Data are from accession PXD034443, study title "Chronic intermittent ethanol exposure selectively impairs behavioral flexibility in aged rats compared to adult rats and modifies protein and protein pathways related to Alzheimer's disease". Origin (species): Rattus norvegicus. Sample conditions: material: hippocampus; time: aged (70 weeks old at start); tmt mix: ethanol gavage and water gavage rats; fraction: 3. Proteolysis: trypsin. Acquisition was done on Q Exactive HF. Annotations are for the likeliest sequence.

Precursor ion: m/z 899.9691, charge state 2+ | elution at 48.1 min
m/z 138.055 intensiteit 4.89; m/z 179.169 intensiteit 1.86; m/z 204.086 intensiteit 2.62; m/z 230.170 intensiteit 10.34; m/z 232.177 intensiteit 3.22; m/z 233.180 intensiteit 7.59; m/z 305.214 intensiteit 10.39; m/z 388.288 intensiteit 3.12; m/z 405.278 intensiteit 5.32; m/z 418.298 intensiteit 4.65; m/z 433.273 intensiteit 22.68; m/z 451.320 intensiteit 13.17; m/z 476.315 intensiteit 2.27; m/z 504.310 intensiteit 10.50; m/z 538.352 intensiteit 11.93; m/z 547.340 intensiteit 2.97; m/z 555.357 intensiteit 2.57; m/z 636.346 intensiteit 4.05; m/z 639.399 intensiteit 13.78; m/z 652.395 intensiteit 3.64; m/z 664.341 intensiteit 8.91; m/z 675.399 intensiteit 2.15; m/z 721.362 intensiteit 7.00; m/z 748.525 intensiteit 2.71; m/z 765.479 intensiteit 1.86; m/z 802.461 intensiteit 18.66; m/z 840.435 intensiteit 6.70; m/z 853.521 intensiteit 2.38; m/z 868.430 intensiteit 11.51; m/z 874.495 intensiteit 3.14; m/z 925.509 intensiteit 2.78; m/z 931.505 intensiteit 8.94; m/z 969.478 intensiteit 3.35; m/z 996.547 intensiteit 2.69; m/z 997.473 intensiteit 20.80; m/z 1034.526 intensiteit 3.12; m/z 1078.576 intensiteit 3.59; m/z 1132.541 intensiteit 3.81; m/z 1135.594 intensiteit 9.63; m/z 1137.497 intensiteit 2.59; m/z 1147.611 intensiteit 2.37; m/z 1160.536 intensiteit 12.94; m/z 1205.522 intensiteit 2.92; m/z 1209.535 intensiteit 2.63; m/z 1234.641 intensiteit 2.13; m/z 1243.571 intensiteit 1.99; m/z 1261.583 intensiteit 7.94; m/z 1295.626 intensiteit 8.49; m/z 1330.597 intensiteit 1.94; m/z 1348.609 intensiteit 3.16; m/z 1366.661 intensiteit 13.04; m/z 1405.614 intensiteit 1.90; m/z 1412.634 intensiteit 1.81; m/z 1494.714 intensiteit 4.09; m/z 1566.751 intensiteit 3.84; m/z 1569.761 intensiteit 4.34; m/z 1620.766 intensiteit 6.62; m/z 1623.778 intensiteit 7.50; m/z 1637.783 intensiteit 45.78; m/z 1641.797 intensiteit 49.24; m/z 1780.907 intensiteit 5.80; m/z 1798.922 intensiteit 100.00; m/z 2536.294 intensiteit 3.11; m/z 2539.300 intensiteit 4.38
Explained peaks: 451.32 is y(1), 538.35 is y(2), 639.40 is y(3), 802.46 is y(4), 931.51 is y(5), 1078.58 is y(6), 1135.59 is y(7), 1295.63 is y(8), 1366.66 is y(9), 433.27 is b(1), 504.31 is b(2), 664.34 is b(3), 721.36 is b(4), 868.43 is b(5), 997.47 is b(6), 1160.54 is b(7), 1261.58 is b(8), 1348.61 is b(9), 1243.57 is b(8)-H2O, 1330.60 is b(9)-H2O, 405.28 is a(1), 476.32 is a(2), 636.35 is a(3), 840.44 is a(5), 969.48 is a(6), 1132.54 is a(7), 1798.92 is prec, 305.21 is intact tag
Peptide call: (+304.21)-QAC(+57.02)GFEYTSK(+304.21)
Confidence in the match: 0.99
Next best: none found
Modified residues: a TMTpro tag on the N-terminus, carbamidomethylation on C3 and a TMTpro tag on K10
Calculated monoisotopic mass: 1797.9217 Da
Error: +1.1 ppm
Intensity explained: 61%
Cleavages seen: 9 of 9
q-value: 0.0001
Protein match: Cullin-1 (Cul1, A0A8I5Y0H0)
Protein's organism: Rattus norvegicus
Order not fixed by the main ion series: none
Likely co-fragmented peptide: (+304.21)-LEQQAC(+57.02)LSNK(+304.21), 2+, precursor 900.00. Ions: 547.34 is b(2), 652.40 is y(3), 675.40 is b(3), 765.48 is y(4), 874.50 is b(5), 925.51 is y(5), 996.55 is y(6), 1034.53 is b(6), 1147.61 is b(7), 1234.64 is b(8)